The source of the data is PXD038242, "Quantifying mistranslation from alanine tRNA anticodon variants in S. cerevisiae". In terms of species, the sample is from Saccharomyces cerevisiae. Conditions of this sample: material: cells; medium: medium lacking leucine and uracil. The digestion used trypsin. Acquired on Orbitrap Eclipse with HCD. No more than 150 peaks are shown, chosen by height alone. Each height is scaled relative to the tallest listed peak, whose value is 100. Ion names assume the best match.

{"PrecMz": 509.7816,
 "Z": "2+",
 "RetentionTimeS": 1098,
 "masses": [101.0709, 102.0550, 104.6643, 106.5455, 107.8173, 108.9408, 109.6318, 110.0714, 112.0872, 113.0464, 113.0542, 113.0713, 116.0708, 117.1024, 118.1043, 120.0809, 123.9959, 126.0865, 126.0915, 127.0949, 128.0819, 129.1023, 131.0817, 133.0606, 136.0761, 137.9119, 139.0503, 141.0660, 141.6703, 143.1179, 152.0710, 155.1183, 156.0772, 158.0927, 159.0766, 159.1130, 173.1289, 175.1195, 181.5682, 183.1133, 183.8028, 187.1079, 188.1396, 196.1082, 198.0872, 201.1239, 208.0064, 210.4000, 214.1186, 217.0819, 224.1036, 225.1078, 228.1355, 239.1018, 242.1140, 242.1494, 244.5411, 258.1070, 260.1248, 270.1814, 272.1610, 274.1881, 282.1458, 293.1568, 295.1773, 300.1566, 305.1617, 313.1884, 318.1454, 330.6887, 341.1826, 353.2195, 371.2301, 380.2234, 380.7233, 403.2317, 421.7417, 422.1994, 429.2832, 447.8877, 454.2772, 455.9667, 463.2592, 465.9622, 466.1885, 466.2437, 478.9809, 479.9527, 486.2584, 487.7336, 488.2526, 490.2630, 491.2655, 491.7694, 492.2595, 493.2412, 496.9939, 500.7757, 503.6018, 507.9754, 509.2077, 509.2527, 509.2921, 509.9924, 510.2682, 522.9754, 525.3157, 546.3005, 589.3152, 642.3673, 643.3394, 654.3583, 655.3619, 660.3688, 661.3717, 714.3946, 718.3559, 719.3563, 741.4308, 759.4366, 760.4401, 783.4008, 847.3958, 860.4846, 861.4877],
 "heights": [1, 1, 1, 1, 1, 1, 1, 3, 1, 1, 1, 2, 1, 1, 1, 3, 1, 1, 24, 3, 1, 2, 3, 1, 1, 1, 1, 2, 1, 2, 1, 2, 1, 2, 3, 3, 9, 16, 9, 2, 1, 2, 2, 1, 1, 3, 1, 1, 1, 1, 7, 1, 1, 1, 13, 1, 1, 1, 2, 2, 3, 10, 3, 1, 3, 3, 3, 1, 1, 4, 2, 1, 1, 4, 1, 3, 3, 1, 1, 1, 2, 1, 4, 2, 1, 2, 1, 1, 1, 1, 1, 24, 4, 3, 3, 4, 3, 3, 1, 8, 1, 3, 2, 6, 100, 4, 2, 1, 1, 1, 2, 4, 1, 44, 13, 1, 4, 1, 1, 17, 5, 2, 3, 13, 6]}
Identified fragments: 175.1195 = y1 +R, 274.1881 = y2 +V, 403.2317 = y3 +E, 490.2630 = y4 +S, 660.3688 = y5 +K(+42.01), 330.6887 = y5^2, 759.4366 = y6 +V, 380.2234 = y6^2, 860.4846 = y7 +T, 159.0766 = b2 +GT, 260.1248 = b3 +T, 158.0927 = y1-NH3, 643.3394 = y5-NH3, 741.4308 = y6-H2O, 421.7417 = y7-H2O^2, 141.0660 = b2-H2O, 242.1140 = b3-H2O, 341.1826 = b4-H2O, 300.1566 = b6-NH3^2, 131.0817 = a2, 500.7757 = prec-H2O^2, 173.1289 = TV-CO internal, 183.1133 = TV-H2O internal, 201.1239 = TV internal, 217.0819 = SE internal, 270.1814 = VK(+42.01) internal, 353.2195 = TVK(+42.01)-H2O internal, 371.2301 = TVK(+42.01) internal, 486.2584 = VK(+42.01)SE internal, 102.0550 = E immonium, 112.0872 = R-NH3 immonium, 126.0915 = K(ac)-NH3 immonium, 143.1179 = K(ac) immonium, 127.0949 = K(ac)-NH3 immonium isotope, 380.7233 = y6^2 isotope, 491.2655 = y4 isotope, 661.3717 = y5 isotope, 760.4401 = y6 isotope, 861.4877 = y7 isotope
Ranked matches: {"GTTVK(+42.01)SEVR": "high, 99%"}
Modifications: acetylation on K5; Theoretical neutral mass: 1017.5455 Da; Error: +3.1 ppm; Backbone bonds with an ion: 7 of 8; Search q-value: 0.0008; Order not fixed by the main ion series: G1-T2